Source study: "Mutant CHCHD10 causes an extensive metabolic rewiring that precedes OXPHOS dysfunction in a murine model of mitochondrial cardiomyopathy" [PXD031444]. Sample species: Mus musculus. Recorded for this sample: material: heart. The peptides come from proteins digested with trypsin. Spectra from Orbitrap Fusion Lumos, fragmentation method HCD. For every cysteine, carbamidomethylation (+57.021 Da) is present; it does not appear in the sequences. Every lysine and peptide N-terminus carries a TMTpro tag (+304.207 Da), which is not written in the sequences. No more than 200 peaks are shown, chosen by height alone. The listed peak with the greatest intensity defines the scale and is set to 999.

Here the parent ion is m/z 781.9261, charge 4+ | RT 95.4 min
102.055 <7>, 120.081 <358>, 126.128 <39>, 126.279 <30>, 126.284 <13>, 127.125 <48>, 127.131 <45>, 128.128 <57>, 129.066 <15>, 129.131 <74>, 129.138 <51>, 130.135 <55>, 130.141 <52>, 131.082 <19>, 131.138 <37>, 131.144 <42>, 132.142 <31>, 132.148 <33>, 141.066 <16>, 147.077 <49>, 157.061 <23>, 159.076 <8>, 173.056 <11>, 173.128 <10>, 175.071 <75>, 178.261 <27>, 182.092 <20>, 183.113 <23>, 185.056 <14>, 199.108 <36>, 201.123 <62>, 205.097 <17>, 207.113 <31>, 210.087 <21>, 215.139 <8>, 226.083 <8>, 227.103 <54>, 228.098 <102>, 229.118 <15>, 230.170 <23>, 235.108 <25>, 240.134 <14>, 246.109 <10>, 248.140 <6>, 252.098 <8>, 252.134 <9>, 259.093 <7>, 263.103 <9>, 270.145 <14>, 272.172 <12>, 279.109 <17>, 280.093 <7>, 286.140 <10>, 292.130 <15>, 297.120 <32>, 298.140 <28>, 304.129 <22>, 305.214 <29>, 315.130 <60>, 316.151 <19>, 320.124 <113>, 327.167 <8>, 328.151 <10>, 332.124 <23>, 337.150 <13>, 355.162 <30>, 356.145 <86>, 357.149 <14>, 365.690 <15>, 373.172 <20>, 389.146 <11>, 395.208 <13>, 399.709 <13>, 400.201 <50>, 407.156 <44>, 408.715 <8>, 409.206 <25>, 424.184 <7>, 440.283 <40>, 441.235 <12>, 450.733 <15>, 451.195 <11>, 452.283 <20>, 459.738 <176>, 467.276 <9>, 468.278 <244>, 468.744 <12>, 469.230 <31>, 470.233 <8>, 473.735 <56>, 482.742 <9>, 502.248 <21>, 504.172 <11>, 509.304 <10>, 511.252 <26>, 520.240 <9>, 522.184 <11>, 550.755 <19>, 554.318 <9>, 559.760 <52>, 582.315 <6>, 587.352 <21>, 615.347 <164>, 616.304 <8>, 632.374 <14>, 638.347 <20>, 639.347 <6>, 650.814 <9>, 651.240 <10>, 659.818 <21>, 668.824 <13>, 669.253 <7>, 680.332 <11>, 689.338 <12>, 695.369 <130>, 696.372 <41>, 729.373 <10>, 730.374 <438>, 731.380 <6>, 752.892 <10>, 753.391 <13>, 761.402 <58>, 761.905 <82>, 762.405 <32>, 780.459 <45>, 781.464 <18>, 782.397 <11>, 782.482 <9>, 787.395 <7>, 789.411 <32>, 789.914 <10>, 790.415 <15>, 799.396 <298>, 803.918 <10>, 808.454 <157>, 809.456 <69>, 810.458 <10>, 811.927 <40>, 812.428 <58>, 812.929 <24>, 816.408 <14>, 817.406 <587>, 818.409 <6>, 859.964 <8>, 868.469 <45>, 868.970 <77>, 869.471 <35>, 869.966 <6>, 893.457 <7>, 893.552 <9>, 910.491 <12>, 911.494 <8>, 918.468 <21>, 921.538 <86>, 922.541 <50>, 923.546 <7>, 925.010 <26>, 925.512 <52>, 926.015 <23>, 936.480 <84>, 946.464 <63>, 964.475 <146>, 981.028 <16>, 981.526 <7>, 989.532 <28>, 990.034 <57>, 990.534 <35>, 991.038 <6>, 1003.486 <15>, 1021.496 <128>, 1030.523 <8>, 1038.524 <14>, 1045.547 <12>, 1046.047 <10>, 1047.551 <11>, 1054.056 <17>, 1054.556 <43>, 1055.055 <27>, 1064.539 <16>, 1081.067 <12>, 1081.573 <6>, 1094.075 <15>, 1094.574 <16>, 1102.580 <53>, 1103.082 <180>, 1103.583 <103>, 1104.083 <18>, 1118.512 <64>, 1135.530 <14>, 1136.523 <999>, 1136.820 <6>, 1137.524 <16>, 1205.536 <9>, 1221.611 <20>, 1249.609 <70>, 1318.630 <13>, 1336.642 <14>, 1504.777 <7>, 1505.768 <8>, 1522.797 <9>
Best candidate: FGEGLLPEEILTPTLYHGYYVRPR, almost certain
Molecular formula: C141[13C]7H223N33[15N]2O39
Mass error: +1.1 ppm
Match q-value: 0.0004
From protein: Heat shock protein beta-2 (Hspb2, Q99PR8)
Protein positions: 29-52
Taxon: Mus musculus
Residues whose order the peaks leave open: P13-Y16, G18-R22, P23-R24
Fragment matches: y2 272.172, y7 910.491, y8 1047.551, y12 2+ 761.402, y13 2+ 811.927, y14 2+ 868.469, y15 2+ 925.010, y16 2+ 989.532, y17 2+ 1054.056, y18 2+ 1102.580, b1 452.283, b2 509.304, b3 638.347, b4 695.369, b5 808.454, b6 921.538, y7-NH3 893.457, y8-NH3 1030.523, y12-NH3 1504.777, y12-NH3 2+ 752.892, y16-NH3 2+ 981.028, y17-NH3 2+ 1045.547, y18-NH3 2+ 1094.075, a5 780.459, imm. E 102.055, imm. F 120.081, whole tag 305.214, reporter ion 126.128, reporter ion 127.125, reporter ion 127.131, reporter ion 128.128, reporter ion 129.131, reporter ion 129.138, reporter ion 130.135, reporter ion 130.141, reporter ion 131.138, reporter ion 131.144, reporter ion 132.142, reporter ion 132.148, b3 iso1 639.347, b4 iso1 696.372, y12-NH3 2+ iso1 753.391, y12 2+ iso1 761.905, y12 2+ iso2 762.405, a5 iso1 781.464, b5 iso1 809.456, b5 iso2 810.458, y13 2+ iso1 812.428, y13 2+ iso2 812.929, y14 2+ iso1 868.970, y14 2+ iso2 869.471, y14 2+ iso3 869.966, y7 iso1 911.494, b6 iso1 922.541, b6 iso2 923.546, y15 2+ iso1 925.512, y15 2+ iso2 926.015, y16-NH3 2+ iso1 981.526, y16 2+ iso1 990.034, y16 2+ iso2 990.534, y16 2+ iso3 991.038, y17-NH3 2+ iso1 1046.047, y17 2+ iso1 1054.556, y17 2+ iso2 1055.055, y18-NH3 2+ iso1 1094.574